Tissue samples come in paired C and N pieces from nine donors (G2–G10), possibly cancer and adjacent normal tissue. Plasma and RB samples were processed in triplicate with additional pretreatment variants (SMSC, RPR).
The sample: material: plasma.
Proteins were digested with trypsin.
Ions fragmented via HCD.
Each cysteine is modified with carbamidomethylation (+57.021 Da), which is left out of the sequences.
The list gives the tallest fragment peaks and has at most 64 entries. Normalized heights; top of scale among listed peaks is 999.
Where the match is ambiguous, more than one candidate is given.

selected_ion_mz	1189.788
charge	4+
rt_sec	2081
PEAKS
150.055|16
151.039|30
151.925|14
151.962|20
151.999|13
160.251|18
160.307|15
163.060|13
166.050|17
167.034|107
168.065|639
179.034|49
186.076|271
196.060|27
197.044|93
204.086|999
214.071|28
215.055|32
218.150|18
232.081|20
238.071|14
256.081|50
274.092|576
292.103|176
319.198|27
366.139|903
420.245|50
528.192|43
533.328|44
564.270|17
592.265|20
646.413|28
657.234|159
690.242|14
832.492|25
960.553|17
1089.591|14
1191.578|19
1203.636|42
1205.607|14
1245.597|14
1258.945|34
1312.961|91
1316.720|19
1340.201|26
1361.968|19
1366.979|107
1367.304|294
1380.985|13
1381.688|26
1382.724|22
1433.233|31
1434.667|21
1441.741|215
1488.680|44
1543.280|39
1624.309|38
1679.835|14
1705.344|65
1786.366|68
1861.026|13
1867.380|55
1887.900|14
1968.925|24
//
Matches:
- MVSHHN(HexNAc4Hex6NeuAc1)LTTGATLINEQWLLTTAK isolated at M+1 | good
Explained intensity: 76%
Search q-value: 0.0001
Precursor neutral mass: 4755.123 Da (M+1 peak)
Annotation: 204.09 (ox HexNAc); 366.14 (ox HexHexNAc); 168.07 (ox HexNAc-2H2O); 274.09 (ox NeuAc-H2O); 186.08 (ox HexNAc-H2O); 1441.74 (Y1^2+); 292.10 (ox NeuAc); 657.23 (ox HexHexNAcNeuAc); 1786.37 (Y5^2+); 1705.34 (Y4^2+); 420.25 (y4); 533.33 (y5); 528.19 (ox Hex2HexNAc); 1203.64 (y10); 1543.28 (Y2^2+); 1624.31 (Y3^2+); 646.41 (y6); 319.20 (y3); 1340.20 (Y0^2+); 832.49 (y7); 592.27 (b5); 1316.72 (y11); 218.15 (y2); 564.27 (a5); 960.55 (y8); 1089.59 (y9)